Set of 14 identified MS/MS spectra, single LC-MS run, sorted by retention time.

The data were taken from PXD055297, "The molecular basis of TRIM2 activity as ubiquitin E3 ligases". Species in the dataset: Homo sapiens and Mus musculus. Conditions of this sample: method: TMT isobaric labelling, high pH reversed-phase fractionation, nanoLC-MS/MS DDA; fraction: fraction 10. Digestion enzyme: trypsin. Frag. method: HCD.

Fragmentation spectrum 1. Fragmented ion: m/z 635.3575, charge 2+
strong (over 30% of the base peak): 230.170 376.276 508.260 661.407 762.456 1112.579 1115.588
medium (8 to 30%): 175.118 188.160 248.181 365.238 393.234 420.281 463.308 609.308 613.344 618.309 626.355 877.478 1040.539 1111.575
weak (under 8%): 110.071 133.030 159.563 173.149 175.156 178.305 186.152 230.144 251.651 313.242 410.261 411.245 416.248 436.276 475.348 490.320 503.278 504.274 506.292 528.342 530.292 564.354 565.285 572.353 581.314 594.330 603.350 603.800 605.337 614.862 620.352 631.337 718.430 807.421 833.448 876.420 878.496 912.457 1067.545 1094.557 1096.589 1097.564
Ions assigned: y1 (376.28) | y2 (463.31) | y3 (564.35) | y4 (661.41) | y5 (762.46) | y6 (877.48) | b1 (393.23) | b2 (508.26) | b3 (609.31) | a1 (365.24) | a3 (581.31) | prec-H2O++ (626.36) | cleaved tag (230.17)
Proposed peptide: [+229.1629]-YDTPTSK[+229.1629] 0.99
Bond coverage: 6 of 6
Precursor neutral mass: 1268.700 Da
Order not shown by the fragments: none

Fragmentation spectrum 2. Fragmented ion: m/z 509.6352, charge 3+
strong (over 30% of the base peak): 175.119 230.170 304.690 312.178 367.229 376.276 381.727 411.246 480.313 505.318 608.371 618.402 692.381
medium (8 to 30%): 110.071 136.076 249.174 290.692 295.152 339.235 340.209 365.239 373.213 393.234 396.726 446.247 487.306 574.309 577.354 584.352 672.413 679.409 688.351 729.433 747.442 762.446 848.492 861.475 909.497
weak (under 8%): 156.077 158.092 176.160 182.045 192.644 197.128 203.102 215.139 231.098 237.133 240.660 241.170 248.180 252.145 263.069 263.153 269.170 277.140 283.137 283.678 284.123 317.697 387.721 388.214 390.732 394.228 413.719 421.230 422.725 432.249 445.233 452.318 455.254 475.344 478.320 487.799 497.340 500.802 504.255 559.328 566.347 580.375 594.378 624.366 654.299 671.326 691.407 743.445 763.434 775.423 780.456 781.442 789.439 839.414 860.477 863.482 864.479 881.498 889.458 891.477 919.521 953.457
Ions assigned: y1 (376.28) | y2 (475.34) | y6 (919.52) | b1 (367.23) | b2 (480.31) | b2++ (240.66) | b3++ (269.17) | b4 (608.37) | b4++ (304.69) | a1 (339.24) | a2 (452.32) | a4 (580.38) | H immonium (110.07) | cleaved tag (230.17)
Proposed peptide: [+229.1629]-HIGAVESEVK[+229.1629] 0.98
Bond coverage: 6 of 9
Protein: LEK1 (Cenpf, Q155P7)
Position in protein: 2001-2010
Precursor neutral mass: 1525.884 Da
Order not shown by the fragments: V5-E8

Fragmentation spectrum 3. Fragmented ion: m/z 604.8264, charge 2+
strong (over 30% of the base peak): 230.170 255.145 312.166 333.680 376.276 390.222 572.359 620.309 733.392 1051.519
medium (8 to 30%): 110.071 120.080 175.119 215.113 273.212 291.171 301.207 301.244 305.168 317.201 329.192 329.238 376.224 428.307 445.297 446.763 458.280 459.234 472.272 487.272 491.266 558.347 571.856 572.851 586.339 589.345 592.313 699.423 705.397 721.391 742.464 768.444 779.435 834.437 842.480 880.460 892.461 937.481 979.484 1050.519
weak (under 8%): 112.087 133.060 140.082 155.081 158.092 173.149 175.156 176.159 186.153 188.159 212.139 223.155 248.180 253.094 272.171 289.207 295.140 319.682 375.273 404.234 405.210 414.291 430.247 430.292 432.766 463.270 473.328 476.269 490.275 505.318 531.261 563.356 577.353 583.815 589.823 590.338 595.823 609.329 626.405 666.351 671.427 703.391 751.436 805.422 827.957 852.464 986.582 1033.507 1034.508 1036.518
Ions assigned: y1 (175.12) | y2 (272.17) | y3 (329.19) | y5 (589.35) | y7 (805.42) | b1 (317.20) | b2 (404.23) | b3 (491.27) | b4 (620.31) | b5 (733.39) | b6 (880.46) | b7 (937.48) | y1-NH3 (158.09) | y2-NH3 (255.15) | y3-NH3 (312.17) | y4-NH3 (459.23) | a1 (289.21) | a3 (463.27) | a4 (592.31) | a5 (705.40) | a6 (852.46) | prec-H2O++ (595.82) | R-NH3 immonium (112.09) | F immonium (120.08) | cleaved tag (230.17)
Proposed peptide: [+229.1629]-SSSELFGPR 0.99
Bond coverage: 8 of 8
Precursor neutral mass: 1207.638 Da
Order not shown by the fragments: none

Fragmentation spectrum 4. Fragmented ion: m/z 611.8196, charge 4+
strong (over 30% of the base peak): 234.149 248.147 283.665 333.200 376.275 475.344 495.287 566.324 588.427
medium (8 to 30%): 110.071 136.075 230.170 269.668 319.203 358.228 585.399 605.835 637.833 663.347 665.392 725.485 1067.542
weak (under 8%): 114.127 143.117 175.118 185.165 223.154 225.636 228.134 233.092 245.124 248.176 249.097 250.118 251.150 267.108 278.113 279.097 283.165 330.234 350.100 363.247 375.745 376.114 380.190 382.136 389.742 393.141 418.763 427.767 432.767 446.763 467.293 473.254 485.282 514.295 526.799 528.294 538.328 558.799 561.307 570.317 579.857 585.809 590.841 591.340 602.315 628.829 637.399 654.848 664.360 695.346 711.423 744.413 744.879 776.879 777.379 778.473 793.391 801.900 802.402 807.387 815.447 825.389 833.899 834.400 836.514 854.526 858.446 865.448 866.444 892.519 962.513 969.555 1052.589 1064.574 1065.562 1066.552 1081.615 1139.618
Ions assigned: y1 (376.28) | y2 (475.34) | y3 (588.43) | y4 (725.49) | y4++ (363.25) | y5 (854.53) | y5++ (427.77) | y6 (969.56) | y6++ (485.28) | y7++ (558.80) | y8++ (602.32) | y9++ (637.83) | y10++ (695.35) | y11++ (776.88) | y12++ (833.90) | b1 (358.23) | b2 (495.29) | b2++ (248.15) | b3 (566.32) | b3++ (283.67) | b4 (665.39) | b4++ (333.20) | b5 (778.47) | b5++ (389.74) | b6 (892.52) | b6++ (446.76) | b7++ (528.29) | b8++ (585.81) | y5-H2O (836.51) | y5-H2O++ (418.76) | y7-CH4SO (1052.59) | y7-CH4SO++ (526.80) | y8-CH4SO (1139.62) | y8-CH4SO++ (570.32) | y9-CH4SO++ (605.84) | y9-H2O++ (628.83) | y10-CH4SO++ (663.35) | y11-CH4SO++ (744.88) | y12-CH4SO++ (801.90) | y12-NH3++ (825.39) | a1 (330.23) | a2 (467.29) | a3 (538.33) | a4 (637.40) | int. HL-CO (223.15) | int. IN (228.13) | int. EH-H2O (249.10) | int. NY-CO (250.12) | int. HL (251.15) | int. EH (267.11) | int. NY (278.11) | int. YD (279.10) | int. SM[+15.9949]D (350.10) | int. EHL (380.19) | int. DEH (382.14) | int. NYD (393.14) | H immonium (110.07) | Y immonium (136.08) | cleaved tag (230.17) | y11++ isotope (777.38) | y12-CH4SO++ isotope (802.40) | y12++ isotope (834.40)
Proposed peptide: [+229.1629]-QHAVINYDASM[+15.9949]DEHLVK[+229.1629] 0.99
Bond coverage: 16 of 16
Protein: Centrosomal protein of 170 kDa (Cep170, Q6A065)
Position in protein: 42-58
Precursor neutral mass: 2443.249 Da
Order not shown by the fragments: none

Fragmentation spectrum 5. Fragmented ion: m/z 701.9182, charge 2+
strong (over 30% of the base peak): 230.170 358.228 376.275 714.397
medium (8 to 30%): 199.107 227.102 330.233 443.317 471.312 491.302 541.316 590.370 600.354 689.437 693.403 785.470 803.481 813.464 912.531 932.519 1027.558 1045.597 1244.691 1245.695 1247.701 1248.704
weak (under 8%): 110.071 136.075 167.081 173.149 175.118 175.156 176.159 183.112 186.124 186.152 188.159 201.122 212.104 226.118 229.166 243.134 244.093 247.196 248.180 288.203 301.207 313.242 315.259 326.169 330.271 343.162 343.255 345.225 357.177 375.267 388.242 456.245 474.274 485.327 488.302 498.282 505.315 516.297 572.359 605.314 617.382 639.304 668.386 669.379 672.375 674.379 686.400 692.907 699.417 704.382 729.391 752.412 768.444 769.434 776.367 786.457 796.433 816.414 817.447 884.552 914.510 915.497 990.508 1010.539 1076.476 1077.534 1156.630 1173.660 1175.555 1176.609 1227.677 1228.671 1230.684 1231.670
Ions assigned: y1 (376.28) | y2 (491.30) | y3 (590.37) | y4 (689.44) | y4++ (345.23) | y5 (803.48) | y6 (932.52) | b1 (358.23) | b2 (471.31) | b3 (600.35) | b4 (714.40) | b5 (813.46) | b6 (912.53) | b7 (1027.56) | y2-NH3 (474.27) | y5-H2O (785.47) | y5-NH3 (786.46) | y6-H2O (914.51) | y6-NH3 (915.50) | b5-NH3 (796.43) | b7-NH3 (1010.54) | a1 (330.23) | a2 (443.32) | a3 (572.36) | a4 (686.40) | prec-H2O++ (692.91) | prec-NH3++ (693.40) | int. IE (243.13) | int. EN (244.09) | int. ENV (343.16) | int. IEN (357.18) | int. IENV (456.25) | cleaved tag (230.17)
Proposed peptide: [+229.1629]-QIENVVDK[+229.1629] 0.99
Bond coverage: 7 of 7
Protein: Large subunit GTPase 1 homolog (Lsg1, Q3UM18)
Position in protein: 573-580
Precursor neutral mass: 1401.822 Da
Order not shown by the fragments: none

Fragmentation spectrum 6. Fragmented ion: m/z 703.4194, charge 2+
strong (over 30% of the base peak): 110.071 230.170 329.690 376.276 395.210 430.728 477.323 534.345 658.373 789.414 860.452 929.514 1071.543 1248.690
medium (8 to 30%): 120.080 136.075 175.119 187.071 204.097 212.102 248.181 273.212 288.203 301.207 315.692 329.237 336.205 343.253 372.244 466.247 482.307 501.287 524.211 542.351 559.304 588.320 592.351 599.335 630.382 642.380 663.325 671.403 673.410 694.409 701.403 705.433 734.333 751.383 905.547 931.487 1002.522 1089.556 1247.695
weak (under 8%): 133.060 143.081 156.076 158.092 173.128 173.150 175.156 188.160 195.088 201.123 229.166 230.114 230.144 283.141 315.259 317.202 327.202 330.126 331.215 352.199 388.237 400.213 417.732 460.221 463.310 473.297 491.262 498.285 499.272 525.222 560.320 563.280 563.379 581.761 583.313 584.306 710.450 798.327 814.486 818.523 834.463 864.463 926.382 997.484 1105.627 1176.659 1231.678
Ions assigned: y1 (376.28) | y2 (477.32) | y3 (592.35) | y4 (705.43) | y5 (818.52) | y6 (905.55) | y8 (1105.63) | b1 (301.21) | b2 (372.24) | b3 (501.29) | b4 (588.32) | b5 (701.40) | b6 (814.49) | b7 (929.51) | a1 (273.21) | a3 (473.30) | a4 (560.32) | a5 (673.41) | prec-H2O++ (694.41) | cleaved tag (230.17)
Proposed peptide: [+229.1629]-AAESIIDTK[+229.1629] 0.99
Bond coverage: 8 of 8
Protein: DNA-directed RNA polymerase I subunit RPA49 (Polr1e, Q8K202)
Position in protein: 234-242
Precursor neutral mass: 1404.824 Da
Order not shown by the fragments: none

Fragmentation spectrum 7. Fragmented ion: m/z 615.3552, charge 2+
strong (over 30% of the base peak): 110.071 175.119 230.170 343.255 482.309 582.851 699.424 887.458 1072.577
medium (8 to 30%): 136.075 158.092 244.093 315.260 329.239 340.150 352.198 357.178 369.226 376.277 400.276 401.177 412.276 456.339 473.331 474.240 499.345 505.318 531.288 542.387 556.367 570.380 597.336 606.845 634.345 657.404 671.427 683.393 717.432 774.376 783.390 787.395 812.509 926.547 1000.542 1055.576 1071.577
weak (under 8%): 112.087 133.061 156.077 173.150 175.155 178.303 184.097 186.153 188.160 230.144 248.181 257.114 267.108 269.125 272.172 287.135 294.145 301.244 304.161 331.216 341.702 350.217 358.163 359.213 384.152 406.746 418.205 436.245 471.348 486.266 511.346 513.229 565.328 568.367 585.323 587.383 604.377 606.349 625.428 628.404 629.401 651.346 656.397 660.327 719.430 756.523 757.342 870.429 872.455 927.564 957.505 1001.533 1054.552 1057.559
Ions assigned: y1 (175.12) | y2 (304.16) | y3 (418.21) | y4 (531.29) | y5 (660.33) | y6 (774.38) | y7 (887.46) | b1 (343.26) | b2 (456.34) | b3 (570.38) | b4 (699.42) | b5 (812.51) | b6 (926.55) | y1-NH3 (158.09) | y2-NH3 (287.14) | y3-NH3 (401.18) | y6-NH3 (757.34) | y7-NH3 (870.43) | a1 (315.26) | a3 (542.39) | a4 (671.43) | prec-H2O++ (606.35) | prec-NH3++ (606.85) | int. INE (357.18) | R-NH3 immonium (112.09) | cleaved tag (230.17)
Proposed peptide: [+229.1629]-LINELNER 0.99
Bond coverage: 7 of 7
Precursor neutral mass: 1228.696 Da
Order not shown by the fragments: none

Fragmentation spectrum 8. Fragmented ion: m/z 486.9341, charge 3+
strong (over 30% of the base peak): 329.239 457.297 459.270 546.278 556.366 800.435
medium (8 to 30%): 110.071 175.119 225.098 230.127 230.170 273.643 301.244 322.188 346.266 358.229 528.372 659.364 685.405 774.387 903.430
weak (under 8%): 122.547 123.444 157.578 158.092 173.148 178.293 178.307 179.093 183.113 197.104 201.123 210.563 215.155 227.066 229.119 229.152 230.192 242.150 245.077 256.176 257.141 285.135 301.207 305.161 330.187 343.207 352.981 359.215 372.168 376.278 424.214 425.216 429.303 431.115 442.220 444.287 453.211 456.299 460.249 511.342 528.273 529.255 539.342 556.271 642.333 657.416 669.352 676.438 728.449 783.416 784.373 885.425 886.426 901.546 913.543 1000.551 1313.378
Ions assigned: y1 (175.12) | y2 (322.19) | y3++ (230.13) | y4 (546.28) | y4++ (273.64) | y5 (659.36) | y5++ (330.19) | y6 (774.39) | y7 (903.43) | b1 (329.24) | b2 (457.30) | b3 (556.37) | b4 (685.41) | b5 (800.44) | b7 (1000.55) | y1-NH3 (158.09) | y2-NH3 (305.16) | y3-NH3 (442.22) | y4-H2O (528.27) | y4-NH3 (529.26) | y5-NH3 (642.33) | y7-H2O (885.43) | b3-NH3 (539.34) | b5-NH3 (783.42) | a1 (301.24) | a2 (429.30) | a3 (528.37) | a4 (657.42) | int. LS-H2O (183.11) | int. SH-CO (197.10) | int. LS (201.12) | int. SH (225.10) | int. ED-H2O (227.07) | int. VE (229.12) | int. ED (245.08) | int. HF-CO (257.14) | int. HF (285.14) | int. SHF (372.17) | int. DLSH (453.21) | H immonium (110.07) | cleaved tag (230.17)
Proposed peptide: [+229.1629]-VQVEDLSHFR 0.99
Bond coverage: 9 of 9
Protein: 5-cytosine rRNA methyltransferase NSUN4 (Nsun4, Q9CZ57)
Position in protein: 333-342
Precursor neutral mass: 1457.780 Da
Order not shown by the fragments: none

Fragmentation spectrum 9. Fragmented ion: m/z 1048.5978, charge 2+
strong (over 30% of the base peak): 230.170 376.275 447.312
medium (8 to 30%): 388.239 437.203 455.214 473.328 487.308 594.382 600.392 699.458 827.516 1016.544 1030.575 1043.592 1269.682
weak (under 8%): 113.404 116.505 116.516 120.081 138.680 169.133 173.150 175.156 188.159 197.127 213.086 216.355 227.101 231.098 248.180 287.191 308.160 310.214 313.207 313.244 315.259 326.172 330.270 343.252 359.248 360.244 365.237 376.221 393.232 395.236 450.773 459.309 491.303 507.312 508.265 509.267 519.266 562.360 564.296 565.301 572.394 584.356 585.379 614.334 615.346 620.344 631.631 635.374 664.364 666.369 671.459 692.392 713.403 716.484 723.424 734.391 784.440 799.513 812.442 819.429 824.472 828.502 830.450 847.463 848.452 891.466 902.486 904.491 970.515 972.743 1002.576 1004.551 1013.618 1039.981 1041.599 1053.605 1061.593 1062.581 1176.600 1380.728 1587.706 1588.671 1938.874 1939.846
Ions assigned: y1 (376.28) | y2 (491.30) | y3 (620.34) | y4 (734.39) | y5 (847.46) | y7 (1043.59) | y9 (1269.68) | b1 (287.19) | b2 (388.24) | b3 (487.31) | b4 (600.39) | b5 (699.46) | b6 (827.52) | b8 (1053.61) | y1-NH3 (359.25) | y5-NH3 (830.45) | y10-NH3 (1380.73) | a2 (360.24) | a3 (459.31) | a4 (572.39) | int. EPV-H2O (308.16) | int. PVL (310.21) | int. EPV (326.17) | cleaved tag (230.17)
Proposed peptide: [+229.1629]-GTVIVQPEPVLNEDK[+229.1629] 0.99
Bond coverage: 12 of 14
Precursor neutral mass: 2095.181 Da
Order not shown by the fragments: P7-E8, P9-V10

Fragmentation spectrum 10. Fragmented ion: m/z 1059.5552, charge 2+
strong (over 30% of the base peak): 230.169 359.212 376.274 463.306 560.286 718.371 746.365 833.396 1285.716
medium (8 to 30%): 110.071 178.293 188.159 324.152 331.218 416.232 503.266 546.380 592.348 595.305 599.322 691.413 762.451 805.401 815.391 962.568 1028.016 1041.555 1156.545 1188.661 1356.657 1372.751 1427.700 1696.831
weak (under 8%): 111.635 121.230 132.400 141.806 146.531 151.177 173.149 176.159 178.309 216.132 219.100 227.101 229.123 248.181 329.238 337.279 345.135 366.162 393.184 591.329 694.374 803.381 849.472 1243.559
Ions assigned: y1 (376.27) | y2 (463.31) | y3 (592.35) | y4 (691.41) | y5 (762.45) | y7 (962.57) | y9 (1188.66) | y10 (1285.72) | y11 (1372.75) | b1 (359.21) | b2 (416.23) | b3 (503.27) | b4 (560.29) | b5 (746.37) | b6 (833.40) | b9 (1156.55) | b11 (1356.66) | b12 (1427.70) | b6-H2O (815.39) | a1 (331.22) | a5 (718.37) | a6 (805.40) | int. PE (227.10) | int. PPE (324.15) | int. PPESLA (595.31) | cleaved tag (230.17)
Proposed peptide: [+229.1629]-EGSGWSPPESLAVESK[+229.1629] 0.99
Bond coverage: 13 of 15
Protein: CST complex subunit CTC1 (Ctc1, Q5SUQ9)
Position in protein: 772-787
Precursor neutral mass: 2117.096 Da
Order not shown by the fragments: P8-E9, S10-L11

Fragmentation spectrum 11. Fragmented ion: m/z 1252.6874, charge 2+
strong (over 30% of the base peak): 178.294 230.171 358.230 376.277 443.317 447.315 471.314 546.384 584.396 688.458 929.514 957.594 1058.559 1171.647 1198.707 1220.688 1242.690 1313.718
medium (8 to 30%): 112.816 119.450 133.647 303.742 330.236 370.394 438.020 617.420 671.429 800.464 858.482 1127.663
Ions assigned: y1 (376.28) | y2 (447.32) | y3 (546.38) | y4 (617.42) | y5 (688.46) | y8 (957.59) | b2 (358.23) | b3 (471.31) | b4 (584.40) | b5 (671.43) | b6 (800.46) | b7 (929.51) | b8 (1058.56) | b9 (1171.65) | b10 (1242.69) | b11 (1313.72) | y10-CH4SO (1127.66) | y11-CH4SO (1198.71) | a2 (330.24) | a3 (443.32) | prec-CH4SO++ (1220.69) | cleaved tag (230.17)
Proposed peptide: [+229.1629]-GAILSEEELAAM[+15.9949]SPTAAAVAK[+229.1629] 0.99
Bond coverage: 16 of 20
Precursor neutral mass: 2503.360 Da
Order not shown by the fragments: G1-A2, M12-S13, P14-A16

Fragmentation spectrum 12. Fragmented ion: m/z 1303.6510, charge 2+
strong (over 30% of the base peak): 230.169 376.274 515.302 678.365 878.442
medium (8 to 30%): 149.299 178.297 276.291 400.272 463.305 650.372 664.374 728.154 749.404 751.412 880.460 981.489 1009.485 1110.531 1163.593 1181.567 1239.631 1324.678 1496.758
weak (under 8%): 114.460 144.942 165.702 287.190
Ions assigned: y1 (376.27) | y2 (463.31) | y4 (664.37) | y5 (751.41) | y6 (880.46) | y7 (981.49) | y10 (1324.68) | b1 (287.19) | b2 (400.27) | b3 (515.30) | b4 (678.37) | b5 (749.40) | b6 (878.44) | b7 (1009.49) | b8 (1110.53) | b9 (1181.57) | b12 (1496.76) | a4 (650.37) | cleaved tag (230.17)
Proposed peptide: [+229.1629]-GLDYAEMTATTLETESSNSK[+229.1629] 0.99
Bond coverage: 17 of 19
Protein: Neurobeachin (Nbea, Q9EPN1)
Position in protein: 1221-1240
Precursor neutral mass: 2605.287 Da
Order not shown by the fragments: T11-L12, S17-N18

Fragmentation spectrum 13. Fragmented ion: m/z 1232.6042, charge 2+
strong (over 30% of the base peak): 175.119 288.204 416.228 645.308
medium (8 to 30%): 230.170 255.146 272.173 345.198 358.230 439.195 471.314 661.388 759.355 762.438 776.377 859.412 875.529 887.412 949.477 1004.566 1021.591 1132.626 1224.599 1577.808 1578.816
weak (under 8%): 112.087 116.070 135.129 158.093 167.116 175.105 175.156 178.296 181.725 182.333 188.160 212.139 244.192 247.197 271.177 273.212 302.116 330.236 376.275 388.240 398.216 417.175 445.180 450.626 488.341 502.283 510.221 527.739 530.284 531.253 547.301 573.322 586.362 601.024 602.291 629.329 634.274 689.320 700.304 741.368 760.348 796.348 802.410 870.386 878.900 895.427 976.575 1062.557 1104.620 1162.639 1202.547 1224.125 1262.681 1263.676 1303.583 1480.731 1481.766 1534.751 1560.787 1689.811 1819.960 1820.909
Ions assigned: y1 (175.12) | y2 (272.17) | y5 (531.25) | y6 (602.29) | y7 (689.32) | y8 (802.41) | y9 (949.48) | y10 (1062.56) | y12 (1262.68) | y14 (1480.73) | y15 (1577.81) | b1 (345.20) | b2 (416.23) | b3 (530.28) | b4 (645.31) | b5 (759.36) | b6 (887.41) | b9 (1202.55) | b10 (1303.58) | y1-NH3 (158.09) | y2-NH3 (255.15) | y4-H2O (398.22) | y15-NH3 (1560.79) | b6-NH3 (870.39) | a2 (388.24) | a3 (502.28) | a6 (859.41) | R-NH3 immonium (112.09) | cleaved tag (230.17) | y12 isotope (1263.68)
Proposed peptide: [+229.1629]-DANDNQPSMTVIFLSADGSPR 0.99
Bond coverage: 17 of 20
Protein: Protocadherin-16 (Dchs1, E9PVD3)
Position in protein: 348-368
Precursor neutral mass: 2463.194 Da
Order not shown by the fragments: S8-M9, D17-S19

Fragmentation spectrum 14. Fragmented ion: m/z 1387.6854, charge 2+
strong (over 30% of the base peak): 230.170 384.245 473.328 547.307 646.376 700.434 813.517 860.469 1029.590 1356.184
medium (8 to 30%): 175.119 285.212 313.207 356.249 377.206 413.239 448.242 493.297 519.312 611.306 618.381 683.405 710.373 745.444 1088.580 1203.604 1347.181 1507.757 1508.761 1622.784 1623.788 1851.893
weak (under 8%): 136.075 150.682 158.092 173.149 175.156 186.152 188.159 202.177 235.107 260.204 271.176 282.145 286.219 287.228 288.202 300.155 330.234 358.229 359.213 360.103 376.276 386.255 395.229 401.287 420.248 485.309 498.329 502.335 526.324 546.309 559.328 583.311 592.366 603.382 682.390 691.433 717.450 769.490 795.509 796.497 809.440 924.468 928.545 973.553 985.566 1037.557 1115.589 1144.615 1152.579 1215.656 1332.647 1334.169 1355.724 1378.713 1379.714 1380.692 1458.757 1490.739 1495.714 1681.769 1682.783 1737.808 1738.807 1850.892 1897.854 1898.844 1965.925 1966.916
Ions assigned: y1 (175.12) | y2 (288.20) | y3 (401.29) | y4 (502.34) | y5 (603.38) | y6 (700.43) | y7 (813.52) | y8 (928.55) | y9 (1029.59) | y10 (1144.62) | y11 (1215.66) | y12 (1378.71) | y13 (1507.76) | y14 (1622.78) | y15 (1737.81) | y16 (1850.89) | y17 (1965.93) | b1 (377.21) | b2 (448.24) | b3 (611.31) | b4 (710.37) | b5 (809.44) | b6 (924.47) | b7 (1037.56) | b8 (1152.58) | y1-NH3 (158.09) | y2-NH3 (271.18) | y4-NH3 (485.31) | y6-NH3 (683.41) | y7-H2O (795.51) | y7-NH3 (796.50) | y13-NH3 (1490.74) | b2-CH4SO (384.25) | b3-CH4SO (547.31) | b4-CH4SO (646.38) | b5-CH4SO (745.44) | b6-CH4SO (860.47) | b7-CH4SO (973.55) | b8-CH4SO (1088.58) | b9-CH4SO (1203.60) | b10-CH4SO (1332.65) | b11-CH4SO (1495.71) | b13-CH4SO (1681.77) | b15-CH4SO (1897.85) | a2 (420.25) | a3 (583.31) | int. PTT-H2O (282.15) | int. PTT (300.16) | int. DDE (360.10) | int. IPTT (413.24) | int. PTTLI (526.32) | Y immonium (136.08) | cleaved tag (230.17) | y12 isotope (1379.71) | y13 isotope (1508.76) | y14 isotope (1623.79) | b13-CH4SO isotope (1682.78) | y15 isotope (1738.81) | b15-CH4SO isotope (1898.84) | y17 isotope (1966.92)
Proposed peptide: [+229.1629]-M[+15.9949]AYVVDLDDEYADTDIPTTLIR 0.99
Bond coverage: 21 of 21
Precursor neutral mass: 2773.356 Da
Order not shown by the fragments: none